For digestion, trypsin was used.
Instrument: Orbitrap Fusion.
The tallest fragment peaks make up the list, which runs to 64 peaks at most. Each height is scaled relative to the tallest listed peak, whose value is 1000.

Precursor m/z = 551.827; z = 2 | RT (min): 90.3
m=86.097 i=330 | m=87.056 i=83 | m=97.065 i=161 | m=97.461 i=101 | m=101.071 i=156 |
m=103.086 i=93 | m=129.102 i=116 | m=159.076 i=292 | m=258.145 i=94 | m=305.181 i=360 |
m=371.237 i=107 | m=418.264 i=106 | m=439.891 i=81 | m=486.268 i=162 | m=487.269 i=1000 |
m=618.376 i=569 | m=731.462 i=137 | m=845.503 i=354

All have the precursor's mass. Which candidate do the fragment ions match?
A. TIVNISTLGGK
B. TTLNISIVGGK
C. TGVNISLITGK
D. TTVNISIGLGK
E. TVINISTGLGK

Answer: C (TGVNISLITGK). Matched b and y ions: 0 for A, 0 for B, 7 for C, 0 for D and 0 for E.

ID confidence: 99%
Assigned peaks: y6 = 618.376; y3 = 305.181; y8 = 845.503; immonium L/I = 86.097; b2 = 159.076; y7 = 731.462; y1-H2O = 129.102; y4 = 418.264; b3 = 258.145; immonium N = 87.056